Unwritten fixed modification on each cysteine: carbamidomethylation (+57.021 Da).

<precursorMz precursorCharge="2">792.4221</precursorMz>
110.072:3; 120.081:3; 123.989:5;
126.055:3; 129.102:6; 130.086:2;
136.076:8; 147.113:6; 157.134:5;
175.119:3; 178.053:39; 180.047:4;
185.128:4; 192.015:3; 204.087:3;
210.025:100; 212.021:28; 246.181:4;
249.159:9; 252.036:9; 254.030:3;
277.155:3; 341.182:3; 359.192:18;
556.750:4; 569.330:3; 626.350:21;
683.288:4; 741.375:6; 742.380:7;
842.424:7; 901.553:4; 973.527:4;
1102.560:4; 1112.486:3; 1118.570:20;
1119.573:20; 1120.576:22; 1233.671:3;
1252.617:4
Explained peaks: 147.11 = y1, 246.18 = y2, 901.55 = y8, 683.29 = b6, 1112.49 = b10, 556.75 = b10^2+, 129.10 = y1-H2O, 130.09 = y1-NH3, 110.07 = H immonium, 120.08 = F immonium
Proposed sequence: VASHCQPGQFIIVK, 90%
Mods: only the fixed ones | Monoisotopic mass: 1582.8290 Da | Bond coverage: 4 of 13 | Residues the ladder does not order: V1-Q6, P7-F10

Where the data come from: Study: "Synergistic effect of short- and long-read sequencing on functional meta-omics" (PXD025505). Digestion protease: trypsin. Data were collected on Q Exactive HF.